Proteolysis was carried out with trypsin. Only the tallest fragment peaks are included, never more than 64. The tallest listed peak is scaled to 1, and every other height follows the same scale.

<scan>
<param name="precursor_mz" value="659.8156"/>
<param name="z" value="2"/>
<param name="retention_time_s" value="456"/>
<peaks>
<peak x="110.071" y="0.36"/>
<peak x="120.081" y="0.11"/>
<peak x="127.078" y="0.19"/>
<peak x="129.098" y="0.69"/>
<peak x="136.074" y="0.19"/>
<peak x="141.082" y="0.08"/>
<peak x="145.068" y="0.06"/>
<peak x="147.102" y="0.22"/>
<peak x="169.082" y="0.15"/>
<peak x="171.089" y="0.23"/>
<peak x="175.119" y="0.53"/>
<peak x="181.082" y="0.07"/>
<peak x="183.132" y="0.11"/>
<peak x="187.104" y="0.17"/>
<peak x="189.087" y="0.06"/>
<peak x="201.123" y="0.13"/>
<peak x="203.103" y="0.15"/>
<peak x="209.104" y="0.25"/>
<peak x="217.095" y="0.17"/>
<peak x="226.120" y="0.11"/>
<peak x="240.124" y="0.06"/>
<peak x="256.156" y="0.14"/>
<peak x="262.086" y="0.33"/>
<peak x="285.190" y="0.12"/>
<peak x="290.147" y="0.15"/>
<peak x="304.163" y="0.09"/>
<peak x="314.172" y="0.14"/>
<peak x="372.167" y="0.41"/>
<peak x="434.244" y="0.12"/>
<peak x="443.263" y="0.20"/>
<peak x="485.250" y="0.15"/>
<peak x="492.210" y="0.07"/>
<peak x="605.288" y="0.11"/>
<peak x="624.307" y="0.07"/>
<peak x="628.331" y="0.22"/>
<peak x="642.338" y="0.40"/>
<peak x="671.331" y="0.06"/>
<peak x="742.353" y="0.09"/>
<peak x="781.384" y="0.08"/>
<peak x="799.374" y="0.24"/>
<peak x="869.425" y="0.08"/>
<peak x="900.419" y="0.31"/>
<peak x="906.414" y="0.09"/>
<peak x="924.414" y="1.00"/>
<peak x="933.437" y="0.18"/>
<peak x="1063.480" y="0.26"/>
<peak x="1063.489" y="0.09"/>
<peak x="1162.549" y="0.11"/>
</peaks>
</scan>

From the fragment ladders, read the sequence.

Precursor record: m/z 659.8156 | charge 2+ | neutral mass 1317.617 Da.

From the C-terminus, the y series, with water plus one proton (19.018) as its origin:
y1 175.119: +156.101 = R
y2 290.147: +115.028 = D
y4 492.210: +202.063 = possibly A + M, or C + V, or D + S (order not shown)
y5 605.288: +113.078 = L/I
y6 742.353: +137.065 = H
y7 799.374: +57.021 = G
y8 900.419: +101.045 = T
y9 1063.480: +163.061 = Y
y10 1162.549: +99.069 = V
From the end of the y ladder to the whole peptide (MH+): 156.07 = possibly G + V (order not shown)

Partial sequence: {156.07}VYTGHL{202.063}DR. L stands for leucine or isoleucine, which have the same mass.

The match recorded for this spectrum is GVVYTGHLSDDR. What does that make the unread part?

GV accounts for the 156.07 gap (calc. 156.090).
SD accounts for the 202.063 gap (calc. 202.059).
The peptide's calculated mass is 1317.631 Da.

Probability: 0.90
Fragment assignments:
175.119 → y1
290.147 → y2
492.210 → y4
605.288 → y5
742.353 → y6
799.374 → y7
900.419 → y8
1063.480 → y9
1162.549 → y10
110.071 → Imm-H
136.074 → Imm-Y